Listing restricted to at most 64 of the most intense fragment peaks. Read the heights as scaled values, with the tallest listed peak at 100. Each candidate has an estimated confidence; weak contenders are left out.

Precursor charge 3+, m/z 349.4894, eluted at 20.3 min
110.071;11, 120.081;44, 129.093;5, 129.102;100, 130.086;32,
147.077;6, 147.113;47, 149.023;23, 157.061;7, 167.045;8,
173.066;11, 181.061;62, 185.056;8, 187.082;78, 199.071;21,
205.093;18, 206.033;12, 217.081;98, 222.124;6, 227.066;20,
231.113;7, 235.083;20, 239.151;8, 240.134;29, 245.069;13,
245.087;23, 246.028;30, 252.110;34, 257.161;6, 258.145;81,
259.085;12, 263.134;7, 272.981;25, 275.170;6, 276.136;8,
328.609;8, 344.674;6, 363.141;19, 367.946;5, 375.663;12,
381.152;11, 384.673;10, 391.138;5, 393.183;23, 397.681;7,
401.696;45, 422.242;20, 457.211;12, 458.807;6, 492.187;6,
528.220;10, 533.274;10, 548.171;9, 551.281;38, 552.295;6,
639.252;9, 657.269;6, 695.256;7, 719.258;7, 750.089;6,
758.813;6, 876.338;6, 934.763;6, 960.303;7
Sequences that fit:
- DENHEFQK, probability 99%
Modified residues: none; Elemental formula: C44H63N13O17; Calculated mass: 1045.4465 Da; Protein match: Guanylate-binding protein 4 (GBP4, Q96PP9); Neutral mass: 1045.446 Da; Stretches of unproven order: D1-E2
Fragment ions:
110.071;11 imm(H), 120.081;44 imm(F), 129.093;5 ?, 129.102;100 y1-H2O, 130.086;32 y1-NH3,
147.077;6 ?, 147.113;47 y1, 149.023;23 ?, 157.061;7 ?, 167.045;8 ?,
173.066;11 ?, 181.061;62 ?, 185.056;8 ?, 187.082;78 ?, 199.071;21 ?,
205.093;18 ?, 206.033;12 ?, 217.081;98 a2, 222.124;6 ?, 227.066;20 b2-H2O,
231.113;7 ?, 235.083;20 ?, 239.151;8 ?, 240.134;29 ?, 245.069;13 ?,
245.087;23 ?, 246.028;30 ?, 252.110;34 ?, 257.161;6 y2-H2O, 258.145;81 y2-NH3,
259.085;12 ?, 263.134;7 ?, 272.981;25 ?, 275.170;6 y2, 276.136;8 ?,
328.609;8 ?, 344.674;6 y5(2+), 363.141;19 int ENH-H2O, 367.946;5 ?, 375.663;12 ?,
381.152;11 int ENH, 384.673;10 ?, 391.138;5 ?, 393.183;23 y6-NH3(2+), 397.681;7 ?,
401.696;45 y6(2+), 422.242;20 y3, 457.211;12 y7-H2O(2+), 458.807;6 ?, 492.187;6 ?,
528.220;10 int NHEF, 533.274;10 y4-H2O, 548.171;9 ?, 551.281;38 y4, 552.295;6 ?,
639.252;9 ?, 657.269;6 ?, 695.256;7 ?, 719.258;7 ?, 750.089;6 ?,
758.813;6 ?, 876.338;6 ?, 934.763;6 ?, 960.303;7 ?

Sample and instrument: Organism of origin: Homo sapiens. The proteins had been digested by trypsin. Tandem mass spectra were obtained by HCD.